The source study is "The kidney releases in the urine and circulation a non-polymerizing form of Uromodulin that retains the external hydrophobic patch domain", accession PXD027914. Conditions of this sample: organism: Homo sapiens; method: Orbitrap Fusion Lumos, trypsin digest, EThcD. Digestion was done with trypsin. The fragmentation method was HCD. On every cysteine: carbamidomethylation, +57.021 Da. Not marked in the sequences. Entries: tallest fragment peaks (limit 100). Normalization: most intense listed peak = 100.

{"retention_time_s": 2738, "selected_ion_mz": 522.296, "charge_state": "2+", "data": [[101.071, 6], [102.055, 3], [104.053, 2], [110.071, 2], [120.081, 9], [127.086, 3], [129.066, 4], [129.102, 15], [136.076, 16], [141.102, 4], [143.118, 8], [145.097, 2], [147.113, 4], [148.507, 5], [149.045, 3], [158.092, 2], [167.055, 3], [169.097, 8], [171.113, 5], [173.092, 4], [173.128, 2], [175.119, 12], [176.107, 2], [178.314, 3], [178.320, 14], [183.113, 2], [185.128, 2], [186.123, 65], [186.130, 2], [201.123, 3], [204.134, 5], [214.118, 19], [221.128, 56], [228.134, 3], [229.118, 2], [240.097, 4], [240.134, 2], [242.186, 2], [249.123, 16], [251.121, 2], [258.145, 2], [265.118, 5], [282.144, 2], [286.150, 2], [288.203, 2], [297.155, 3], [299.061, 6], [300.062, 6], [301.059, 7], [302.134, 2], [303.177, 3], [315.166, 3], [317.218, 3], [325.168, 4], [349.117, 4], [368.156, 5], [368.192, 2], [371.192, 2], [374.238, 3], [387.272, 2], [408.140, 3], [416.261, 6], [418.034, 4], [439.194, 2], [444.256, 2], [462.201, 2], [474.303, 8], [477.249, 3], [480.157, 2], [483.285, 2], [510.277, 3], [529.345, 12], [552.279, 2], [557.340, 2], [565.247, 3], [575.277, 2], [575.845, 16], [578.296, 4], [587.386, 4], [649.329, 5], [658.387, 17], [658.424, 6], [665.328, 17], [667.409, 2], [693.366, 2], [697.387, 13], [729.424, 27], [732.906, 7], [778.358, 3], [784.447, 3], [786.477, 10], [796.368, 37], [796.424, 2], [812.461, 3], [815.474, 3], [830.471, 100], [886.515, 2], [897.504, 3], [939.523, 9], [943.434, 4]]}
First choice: NVTAELIQR
Est. probability: 0.90
Alternatives: NVTAELLQR 0.10
Chemical formula: C44H78N14O15
Theoretical neutral mass: 1042.5771 Da
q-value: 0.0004
Neutral mass: 1042.577 Da
Residues the ladder does not order: N1-V2
Explained peaks, assuming the first:
  101.071 imm. Q
  102.055 imm. E
  158.092 y1-NH3
  175.119 y1
  186.123 a2
  214.118 b2
  286.150 y2-NH3
  297.155 b3-H2O
  302.134 internal-TAE
  303.177 y2
  315.166 b3
  368.192 b4-H2O
  416.261 y3
  529.345 y4
  658.387 y5
  729.424 y6
  812.461 y7-H2O
  830.471 y7
Apparently also in the isolation window: TFMSTCLKG (2+), giving y2 204.134, b2 249.123, y3 317.218, y4 477.249, y5 578.296, y6 665.328, y7 796.368, y8 943.434